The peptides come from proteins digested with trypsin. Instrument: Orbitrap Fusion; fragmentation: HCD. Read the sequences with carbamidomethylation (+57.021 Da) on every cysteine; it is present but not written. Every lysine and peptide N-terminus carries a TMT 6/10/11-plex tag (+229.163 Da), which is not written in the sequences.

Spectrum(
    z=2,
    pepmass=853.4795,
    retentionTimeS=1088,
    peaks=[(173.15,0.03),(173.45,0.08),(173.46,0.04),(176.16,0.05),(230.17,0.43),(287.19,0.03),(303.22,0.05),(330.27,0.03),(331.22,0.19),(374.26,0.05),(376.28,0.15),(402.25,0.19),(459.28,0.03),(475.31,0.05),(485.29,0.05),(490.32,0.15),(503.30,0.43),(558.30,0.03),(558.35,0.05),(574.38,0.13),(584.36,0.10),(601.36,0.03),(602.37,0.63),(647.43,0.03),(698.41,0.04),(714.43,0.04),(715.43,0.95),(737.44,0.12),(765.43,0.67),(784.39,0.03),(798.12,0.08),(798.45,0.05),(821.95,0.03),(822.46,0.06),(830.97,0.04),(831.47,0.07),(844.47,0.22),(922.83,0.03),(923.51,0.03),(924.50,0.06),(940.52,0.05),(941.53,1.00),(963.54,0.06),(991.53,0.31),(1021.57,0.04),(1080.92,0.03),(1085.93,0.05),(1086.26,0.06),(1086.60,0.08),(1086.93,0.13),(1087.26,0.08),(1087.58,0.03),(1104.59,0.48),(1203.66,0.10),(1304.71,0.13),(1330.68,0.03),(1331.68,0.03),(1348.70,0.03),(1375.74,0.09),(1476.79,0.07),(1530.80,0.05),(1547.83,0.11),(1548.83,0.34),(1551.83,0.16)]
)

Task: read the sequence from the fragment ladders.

The precursor is at m/z 853.4795, its charge is 2+, and its neutral mass is 1704.944 Da.

y ions read from the C-terminal end; the starting point is water plus a proton (19.018):
y1 376.28: +357.26 = K(+229.16)
y2 490.32: +114.04 = N
y4 715.43: +225.11 = perhaps P + Q (order unknown)
y5 844.47: +129.04 = E
y6 941.53: +97.06 = P
y7 1104.59: +163.06 = Y
y8 1203.66: +99.07 = V
y9 1304.71: +101.05 = T
y10 1375.74: +71.03 = A
Gap between the last y ion and the whole peptide (MH+): 330.21 = T with the terminal +229.16

Beginning at a proton (1.007), read the b ions from the N-terminus:
b1 331.22: +330.21 = T with the terminal +229.16
b2 402.25: +71.03 = A
b3 503.30: +101.05 = T
b4 602.37: +99.07 = V
b5 765.43: +163.06 = Y
b7 991.53: +226.10 = perhaps E + P (order unknown)
b? 1330.68: +339.15 = an unread stretch
What is left from the last b ion to MH+ less water: 357.26 = K(+229.16)

These singly charged ions give only part of the sequence: TATVYPE{225.11}NK.

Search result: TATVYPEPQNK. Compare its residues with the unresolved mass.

- PQ: calculated 225.111, observed 225.11
Peptide mass: 1704.945 Da (calculated).

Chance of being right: 99%
Ions assigned:
- y6, 941.53
- y4, 715.43
- b5, 765.43
- b4, 602.37
- y7, 1104.59
- intact tag, 230.17
- b3, 503.30
- b7, 991.53
- y5, 844.47
- b1, 331.22
- b2, 402.25
- y1, 376.28
- y2, 490.32
- a4, 574.38
- y9, 1304.71
- a5, 737.44
- b4-H2O, 584.36
- y8, 1203.66
- y10, 1375.74
- y6-NH3, 924.50
- a7, 963.54
- a1, 303.22
- b3-H2O, 485.29
- a3, 475.31
- a2, 374.26
- y4-NH3, 698.41
- b10 13C, 1331.68
- b10, 1330.68
- y6-H2O, 923.51